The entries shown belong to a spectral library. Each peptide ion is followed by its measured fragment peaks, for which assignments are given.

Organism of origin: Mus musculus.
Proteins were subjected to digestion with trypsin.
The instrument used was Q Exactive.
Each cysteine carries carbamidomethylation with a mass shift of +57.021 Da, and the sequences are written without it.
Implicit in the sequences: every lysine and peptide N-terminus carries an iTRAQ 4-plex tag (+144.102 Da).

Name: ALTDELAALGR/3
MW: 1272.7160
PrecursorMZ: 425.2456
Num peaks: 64
102.055 15 immonium E
110.071 28
112.087 5 immonium R-NH3
120.081 44
130.065 8
133.043 11
136.076 46
145.108 32 whole tag
149.622 7
149.644 5
157.134 13 internal-LA-CO
158.092 26 y1-NH3
159.091 12
163.119 6
169.133 5
172.108 9
175.119 52 y1
185.128 8 internal-LA
188.150 5 a1
197.128 11
201.123 8
215.114 27 y2-NH3
216.145 17 b1
226.118 6
228.182 6
230.198 5
232.140 46 y2
258.193 11
259.153 5
291.215 53
292.178 7 y6-NH3²⁺
293.076 6
308.174 5
319.122 12
328.198 13 y3-NH3
329.230 18 b2
331.743 5
345.224 42 y3
347.166 8
348.236 11
362.252 5
371.278 5
381.223 5
386.252 11
388.268 18
392.262 5
399.234 6 y4-NH3
404.298 6
412.267 18 b3-H2O
416.261 73 y4
430.279 12 b3
471.237 6
487.298 80 y5
494.235 5
502.314 6
527.296 9 b4-H2O
543.302 7
545.305 100 b4
600.383 9 y6
614.362 7
646.354 14 a5
673.349 6
674.348 70 b5
787.434 7 b6
Posterior probability: 0.99

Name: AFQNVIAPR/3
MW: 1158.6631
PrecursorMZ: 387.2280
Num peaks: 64
110.071 18
112.087 6 immonium R-NH3
120.081 22 immonium F
136.076 27
140.082 8
141.102 8 internal-AP-CO
144.106 6
145.108 46 whole tag
145.114 5
158.092 24 y1-NH3
159.091 12
163.119 8
169.097 8 internal-AP
175.119 100 y1
180.063 7
185.165 12 internal-VI-CO
188.151 8 a1
212.139 7
213.160 8 internal-VI
216.145 19 b1
228.182 7
230.199 8
232.141 9
246.157 15
251.701 9
255.145 47 y2-NH3
258.193 15
260.136 8
265.698 9
271.176 8
272.171 27 y2
273.170 6
274.152 27
280.129 10
290.212 8
291.215 31
301.199 41
316.223 32
326.182 9 y3-NH3
330.220 11
335.219 6 a2
343.208 37 y3
363.183 7
363.215 25 b2
364.730 11
373.220 10
373.245 11
380.241 28
402.246 15
430.243 5
456.293 63 y4
462.250 16
463.279 10 a3
477.294 6
486.306 8
491.274 39 b3
515.331 7
516.289 13
533.287 18
583.394 6
584.354 7
604.323 6
605.317 29 b4
629.378 18
Posterior probability: 0.99